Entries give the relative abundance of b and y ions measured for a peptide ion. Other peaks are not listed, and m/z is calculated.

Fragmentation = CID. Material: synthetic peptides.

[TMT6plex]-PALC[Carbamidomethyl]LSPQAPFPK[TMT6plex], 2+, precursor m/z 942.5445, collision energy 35
376.276 7 y1
398.260 14 b2
473.328 100 y2
511.344 19 b3
620.397 5 y3
671.375 34 b4
717.450 75 y4
784.459 40 b5
788.487 22 y5
871.491 95 b6
916.545 2 y6
1013.598 76 y7
1096.602 31 b8
1100.630 32 y8
1167.639 57 b9
1213.714 12 y9
1264.692 2 b10
1373.745 14 y10
1411.760 36 b11
1486.829 6 y11
1557.866 2 y12

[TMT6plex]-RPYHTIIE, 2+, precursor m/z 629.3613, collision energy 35
261.145 3 y2
386.271 7 b1
392.227 6 b4(2+)
442.751 22 b5(2+)
483.324 1 b2
499.293 82 b6(2+)
555.835 100 b7(2+)
612.335 14 y5
646.387 2 b3
783.446 4 b4
872.451 3 y7
884.494 2 b5
997.578 4 b6

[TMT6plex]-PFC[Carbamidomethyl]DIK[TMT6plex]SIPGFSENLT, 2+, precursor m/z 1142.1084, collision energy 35
474.291 2 b2
563.267 4 y5
634.322 4 b3
710.336 34 y6
711.396 11 y11(2+)
749.349 39 b4
758.934 7 b9(2+)
767.357 4 y7
767.938 3 y12(2+)
787.444 6 b10(2+)
825.451 2 y13(2+)
860.978 33 b11(2+)
862.433 14 b5
864.410 73 y8
904.495 13 b12(2+)
905.466 9 y14(2+)
969.016 39 b13(2+)
977.494 17 y9
979.001 4 y15(2+)
1026.037 86 b14(2+)
1064.526 7 y10
1082.579 100 b15(2+)
1219.691 16 b6
1306.723 19 b7
1419.807 78 b8
1421.784 23 y11
1516.860 2 b9
1534.868 14 y12
1720.950 3 b11
1809.925 2 y14

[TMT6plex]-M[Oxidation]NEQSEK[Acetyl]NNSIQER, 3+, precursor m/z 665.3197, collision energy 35
304.162 26 y2
373.693 2 y6(2+)
377.206 3 b1
430.715 7 y7(2+)
432.220 68 y3
491.249 5 b2
515.767 17 y8(2+)
545.304 30 y4
567.769 28 b7(2+)
580.289 14 y9(2+)
620.291 15 b3
623.805 30 y10(2+)
624.790 31 b8(2+)
632.336 100 y5
681.812 74 b9(2+)
687.834 3 y11(2+)
725.328 67 b10(2+)
746.379 35 y6
748.350 44 b4
752.355 2 y12(2+)
781.870 14 b11(2+)
809.377 2 y13(2+)
835.382 17 b5
845.899 16 b12(2+)
860.422 48 y7
910.420 35 b13(2+)
964.424 38 b6
1030.528 14 y8
1134.530 13 b7
1159.570 4 y9
1246.602 2 y10
1248.573 2 b8

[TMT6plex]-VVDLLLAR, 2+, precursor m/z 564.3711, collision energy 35
175.119 6 y1
329.239 11 b1
359.240 3 y3
400.255 2 y7(2+)
428.307 30 b2
472.324 3 y4
543.334 100 b3
585.408 91 y5
656.418 14 b4
700.435 9 y6
769.502 30 b5
799.504 19 y7
882.586 18 b6
953.623 14 b7

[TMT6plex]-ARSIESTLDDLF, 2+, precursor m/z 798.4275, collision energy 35
394.197 2 y3
487.777 1 b7(2+)
544.340 3 b3
601.833 36 b9(2+)
657.424 1 b4
659.346 100 b10(2+)
786.467 2 b5

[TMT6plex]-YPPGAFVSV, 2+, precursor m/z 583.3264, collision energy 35
205.118 31 y2
304.187 19 y3
393.234 62 b1
451.255 25 y4
490.286 6 b2
715.398 50 b5
773.419 69 y8
862.466 100 b6
961.534 87 b7

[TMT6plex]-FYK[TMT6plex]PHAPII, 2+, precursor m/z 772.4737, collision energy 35
342.239 5 y3
377.239 4 b1
413.276 4 y4
497.810 1 b4(2+)
540.302 4 b2
550.335 1 y5
566.339 88 b5(2+)
584.358 1 y8(2+)
601.858 100 b6(2+)
647.388 11 y6
650.384 19 b7(2+)
706.926 54 b8(2+)
897.560 25 b3
1004.645 3 y7
1131.672 9 b5
1167.709 5 y8
1202.709 17 b6

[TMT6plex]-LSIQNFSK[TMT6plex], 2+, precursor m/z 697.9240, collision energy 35
343.254 34 b1
376.276 28 y1
430.286 41 b2
463.308 44 y2
526.801 3 y7(2+)
543.370 33 b3
610.376 33 y3
671.429 38 b4
724.419 50 y4
785.472 27 b5
852.478 55 y5
932.540 24 b6
965.562 30 y6
1019.572 30 b7
1052.594 100 y7

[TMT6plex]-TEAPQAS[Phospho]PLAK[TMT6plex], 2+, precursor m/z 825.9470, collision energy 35
331.218 12 b1
376.276 60 y1
412.728 3 y5(2+)
447.313 18 y2
448.246 4 y6(2+)
460.260 22 b2
512.276 4 y7(2+)
531.298 37 b3
560.397 3 y3
596.320 4 y9(2+)
628.350 4 b4
657.450 100 y4
660.842 9 y10(2+)
756.409 26 b5
895.485 4 y6
994.444 5 b7
1023.544 10 y7
1091.497 2 b8
1120.596 21 y8
1191.634 12 y9
1204.581 4 b9
1275.618 36 b10

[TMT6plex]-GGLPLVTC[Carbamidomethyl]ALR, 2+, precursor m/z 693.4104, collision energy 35
287.192 6 b1
288.203 2 y2
344.213 28 b2
359.240 1 y3
457.297 49 b3
519.271 4 y4
554.350 4 b4
620.318 10 y5
667.434 37 b5
719.387 7 y6
766.502 28 b6
832.471 5 y7
867.550 11 b7
929.524 100 y8
1027.581 6 b8
1042.608 5 y9
1098.618 12 b9
1099.629 14 y10
1211.702 14 b10

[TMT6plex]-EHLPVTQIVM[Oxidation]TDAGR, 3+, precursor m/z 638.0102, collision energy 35
248.639 6 b2(2+)
303.178 12 y3
305.182 4 b3(2+)
353.708 6 b4(2+)
359.213 4 b1
383.182 6 y7(2+)
403.242 24 b5(2+)
418.204 8 y4
439.724 4 y8(2+)
453.766 8 b6(2+)
496.272 18 b2
503.753 12 y9(2+)
517.795 57 b7(2+)
519.252 22 y5
554.277 12 y10(2+)
574.337 100 b8(2+)
603.811 8 y11(2+)
609.356 67 b3
623.871 41 b9(2+)
652.337 20 y12(2+)
666.288 37 y6
697.389 24 b10(2+)
706.409 4 b4
708.879 10 y13(2+)
747.913 10 b11(2+)
765.356 71 y7
777.409 6 y14(2+)
805.477 33 b5
840.945 10 b13(2+)
869.456 10 b14(2+)
878.440 59 y8
906.525 8 b6
1006.499 10 y9
1034.583 4 b7
1107.546 8 y10
1147.667 4 b8

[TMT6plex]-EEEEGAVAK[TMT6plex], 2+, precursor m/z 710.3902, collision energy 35
337.724 1 y5(2+)
359.213 38 b1
376.276 64 y1
402.245 2 y6(2+)
447.313 84 y2
466.766 1 y7(2+)
488.255 51 b2
531.287 4 y8(2+)
546.381 44 y3
617.418 90 y4
674.440 100 y5
746.341 71 b4
803.482 77 y6
874.399 69 b6
932.525 45 y7
973.468 59 b7
1044.505 41 b8
1061.568 38 y8

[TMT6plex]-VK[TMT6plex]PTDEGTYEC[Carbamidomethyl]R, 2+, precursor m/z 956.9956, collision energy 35
329.239 4 b1
335.150 11 y2
464.192 2 y3
564.837 4 b6(2+)
593.348 1 b7(2+)
614.251 1 y10(2+)
627.255 6 y4
643.871 9 b8(2+)
686.497 50 b2
725.403 2 b9(2+)
728.303 1 y5
785.325 52 y6
789.924 10 b10(2+)
792.880 20 y11(2+)
869.940 12 b11(2+)
884.597 3 b4
914.367 100 y7
999.624 95 b5
1029.394 3 y8
1128.667 12 b6
1130.442 2 y9
1227.495 42 y10
1449.799 2 b9
1578.842 14 b10
1584.753 2 y11
1738.872 2 b11